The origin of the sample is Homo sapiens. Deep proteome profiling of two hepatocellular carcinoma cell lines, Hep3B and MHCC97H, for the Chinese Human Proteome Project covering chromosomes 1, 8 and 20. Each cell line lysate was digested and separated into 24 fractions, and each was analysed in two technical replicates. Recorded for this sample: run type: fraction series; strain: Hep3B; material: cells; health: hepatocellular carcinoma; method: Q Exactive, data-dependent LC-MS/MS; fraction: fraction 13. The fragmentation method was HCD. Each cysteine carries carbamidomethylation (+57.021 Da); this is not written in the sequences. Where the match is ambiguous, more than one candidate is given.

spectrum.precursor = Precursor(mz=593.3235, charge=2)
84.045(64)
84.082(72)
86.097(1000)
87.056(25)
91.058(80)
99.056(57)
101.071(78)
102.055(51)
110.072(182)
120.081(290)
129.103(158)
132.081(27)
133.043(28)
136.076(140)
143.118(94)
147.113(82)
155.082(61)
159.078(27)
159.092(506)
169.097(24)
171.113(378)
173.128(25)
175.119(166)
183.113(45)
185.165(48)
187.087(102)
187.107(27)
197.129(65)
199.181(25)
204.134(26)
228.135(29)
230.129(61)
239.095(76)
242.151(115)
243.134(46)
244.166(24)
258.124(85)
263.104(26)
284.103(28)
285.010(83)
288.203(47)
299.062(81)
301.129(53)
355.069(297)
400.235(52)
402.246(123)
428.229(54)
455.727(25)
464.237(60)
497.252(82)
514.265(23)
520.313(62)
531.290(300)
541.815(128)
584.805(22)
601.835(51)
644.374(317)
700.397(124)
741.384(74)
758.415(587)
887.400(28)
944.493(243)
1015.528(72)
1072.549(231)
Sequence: LGAWNLENLR
Probability: 99%
PTMs: none; Calculated monoisotopic mass: 1184.6302 Da; Matched intensity: 64%; Bonds covered: 9 of 9; From protein: Nestin (NES, P48681); Measured neutral mass: 1184.632 Da
Matched peaks: 84.045 imm(E-H2O), 86.097 imm(L/I), 87.056 imm(N), 102.055 imm(E), 143.118 a2, 159.092 imm(W), 171.113 b2, 175.119 y1, 228.135 internal NL, 230.129 internal AW-CO, 242.151 b3, 243.134 internal LE, 258.124 internal AW, 288.203 y2, 301.129 internal WN, 400.235 a4, 402.246 y3, 428.229 b4, 464.237 y7-NH3²⁺, 514.265 y4-NH3, 531.290 y4, 584.805 prec-NH3²⁺, 644.374 y5, 741.384 y6-NH3, 758.415 y6, 944.493 y7, 1015.528 y8, 1072.549 y9